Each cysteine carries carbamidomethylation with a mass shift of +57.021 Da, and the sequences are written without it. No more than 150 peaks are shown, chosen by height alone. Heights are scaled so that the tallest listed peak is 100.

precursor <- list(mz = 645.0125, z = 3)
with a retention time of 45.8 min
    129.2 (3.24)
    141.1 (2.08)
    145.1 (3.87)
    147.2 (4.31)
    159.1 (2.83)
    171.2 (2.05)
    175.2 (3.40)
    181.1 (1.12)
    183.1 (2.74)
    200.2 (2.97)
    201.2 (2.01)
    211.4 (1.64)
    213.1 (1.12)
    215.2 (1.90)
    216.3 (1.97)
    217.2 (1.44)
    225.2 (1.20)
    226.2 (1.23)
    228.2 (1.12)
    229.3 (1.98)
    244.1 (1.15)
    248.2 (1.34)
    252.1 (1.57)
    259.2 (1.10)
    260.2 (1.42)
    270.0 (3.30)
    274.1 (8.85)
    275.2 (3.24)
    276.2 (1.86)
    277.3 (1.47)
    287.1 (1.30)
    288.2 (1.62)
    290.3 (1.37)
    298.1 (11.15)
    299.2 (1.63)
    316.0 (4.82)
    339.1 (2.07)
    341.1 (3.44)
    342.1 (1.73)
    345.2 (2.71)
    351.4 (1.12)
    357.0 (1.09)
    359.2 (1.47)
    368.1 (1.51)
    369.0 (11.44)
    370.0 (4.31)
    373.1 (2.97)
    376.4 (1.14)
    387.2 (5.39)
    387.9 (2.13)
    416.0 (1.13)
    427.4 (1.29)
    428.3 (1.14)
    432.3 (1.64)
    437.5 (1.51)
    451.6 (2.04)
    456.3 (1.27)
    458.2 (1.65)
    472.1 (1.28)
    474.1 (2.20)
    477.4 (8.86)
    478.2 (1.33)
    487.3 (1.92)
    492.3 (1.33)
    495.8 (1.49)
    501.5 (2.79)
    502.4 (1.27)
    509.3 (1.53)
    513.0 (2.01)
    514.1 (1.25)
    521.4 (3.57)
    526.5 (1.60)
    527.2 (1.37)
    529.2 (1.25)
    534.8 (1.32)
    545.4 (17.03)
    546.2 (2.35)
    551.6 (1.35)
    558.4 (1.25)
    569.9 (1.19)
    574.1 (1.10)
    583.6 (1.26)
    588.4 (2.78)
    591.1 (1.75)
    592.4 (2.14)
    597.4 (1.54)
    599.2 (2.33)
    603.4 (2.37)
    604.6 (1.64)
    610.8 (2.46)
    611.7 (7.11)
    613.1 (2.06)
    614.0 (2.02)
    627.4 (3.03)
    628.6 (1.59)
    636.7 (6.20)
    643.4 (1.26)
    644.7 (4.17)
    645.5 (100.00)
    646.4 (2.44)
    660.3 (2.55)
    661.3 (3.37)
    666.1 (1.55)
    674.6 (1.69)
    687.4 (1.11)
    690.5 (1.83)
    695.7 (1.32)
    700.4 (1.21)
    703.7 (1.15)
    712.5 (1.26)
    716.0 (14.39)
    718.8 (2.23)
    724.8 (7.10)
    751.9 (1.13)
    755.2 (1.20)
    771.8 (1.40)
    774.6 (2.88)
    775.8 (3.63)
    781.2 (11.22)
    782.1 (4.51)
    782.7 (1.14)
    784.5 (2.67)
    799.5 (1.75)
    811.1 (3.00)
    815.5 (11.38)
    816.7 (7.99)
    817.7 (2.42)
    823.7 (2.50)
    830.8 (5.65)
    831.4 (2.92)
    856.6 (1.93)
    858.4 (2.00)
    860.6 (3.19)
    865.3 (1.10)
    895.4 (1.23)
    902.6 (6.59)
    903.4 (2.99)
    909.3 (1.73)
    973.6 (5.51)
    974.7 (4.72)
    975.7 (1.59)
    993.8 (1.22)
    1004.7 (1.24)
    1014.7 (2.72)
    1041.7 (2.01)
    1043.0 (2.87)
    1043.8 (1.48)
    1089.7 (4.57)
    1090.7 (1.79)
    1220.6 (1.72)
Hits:
* SGEVIQVMPKEDKAFVR, 99%
Molecular formula: C85H141N23O26S | Precursor mass error: +0.9 ppm | Intensity explained: 13% | Bond coverage: 8 of 16 | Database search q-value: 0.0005 | Species: Methylorubrum extorquens | Neutral mass: 1932.016 Da
Ion assignments: 145.1 b2 | 175.2 y1 | 274.1 y2 or b3 | 373.1 b4 | 492.3 y4 | 545.4 y9^2 | 610.8 y10^2 | 660.3 y11^2 | 724.8 y12^2 | 781.2 y13^2 | 1089.7 y9 | 1090.7 y9+i | 1220.6 y10

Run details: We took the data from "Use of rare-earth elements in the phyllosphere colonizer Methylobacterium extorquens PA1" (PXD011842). Sample organism: Methylorubrum extorquens PA1. The sample: strain: PA1; material: bacterial cells. Proteins were digested with trypsin. Acquired on Orbitrap Fusion with HCD. Fragment masses are of low resolution, good to about 0.5 m/z.